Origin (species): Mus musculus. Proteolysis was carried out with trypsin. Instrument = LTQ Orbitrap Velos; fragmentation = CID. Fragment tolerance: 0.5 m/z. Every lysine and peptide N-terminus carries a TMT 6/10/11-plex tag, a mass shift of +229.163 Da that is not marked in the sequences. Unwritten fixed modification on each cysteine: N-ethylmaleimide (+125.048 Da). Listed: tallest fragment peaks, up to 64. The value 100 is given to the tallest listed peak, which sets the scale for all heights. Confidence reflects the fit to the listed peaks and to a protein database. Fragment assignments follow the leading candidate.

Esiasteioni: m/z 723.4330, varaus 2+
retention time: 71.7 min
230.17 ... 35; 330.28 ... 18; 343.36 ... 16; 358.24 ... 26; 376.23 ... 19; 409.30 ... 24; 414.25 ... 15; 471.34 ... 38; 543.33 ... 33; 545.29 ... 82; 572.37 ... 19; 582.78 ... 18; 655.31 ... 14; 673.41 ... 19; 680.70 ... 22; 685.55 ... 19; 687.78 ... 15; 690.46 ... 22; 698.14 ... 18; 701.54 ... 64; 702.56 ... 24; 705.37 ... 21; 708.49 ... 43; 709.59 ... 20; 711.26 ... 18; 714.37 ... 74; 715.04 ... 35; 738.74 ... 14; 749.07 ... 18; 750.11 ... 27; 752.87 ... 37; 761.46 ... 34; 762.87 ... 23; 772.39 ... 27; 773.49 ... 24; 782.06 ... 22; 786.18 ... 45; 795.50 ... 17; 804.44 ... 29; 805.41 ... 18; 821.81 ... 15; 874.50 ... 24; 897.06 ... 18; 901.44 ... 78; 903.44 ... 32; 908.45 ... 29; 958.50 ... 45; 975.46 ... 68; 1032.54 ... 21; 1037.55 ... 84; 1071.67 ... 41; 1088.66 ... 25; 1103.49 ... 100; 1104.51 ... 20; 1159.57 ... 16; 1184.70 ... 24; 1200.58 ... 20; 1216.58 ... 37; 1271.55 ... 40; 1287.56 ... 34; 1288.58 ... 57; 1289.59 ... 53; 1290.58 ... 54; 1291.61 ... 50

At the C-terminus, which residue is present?
R, arginine.

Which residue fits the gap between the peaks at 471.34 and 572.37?
Observed difference: 101.03. Matching residue: threonine (T). Residue mass: 101.05.

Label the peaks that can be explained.
ion	m/z
y(5)	545.29
b(7)	901.44
parent-H2O(2+)	714.37
y(9)	975.46
b(8)	958.50
b(9)	1071.67
b(11)	1271.55
b(3)	471.34
b(6)	772.39
b(2)	358.24
y(10)	1088.66
b(10)	1184.70
y(8)	874.50
b(5)	673.41
b(4)	572.37
a(2)	330.28
y(11)	1159.57
b(5)-H2O	655.31

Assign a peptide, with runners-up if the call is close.
GALTTVEGLISR (high)

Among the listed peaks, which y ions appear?
y5, y8, y9, y10 and y11.

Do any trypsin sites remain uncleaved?
No.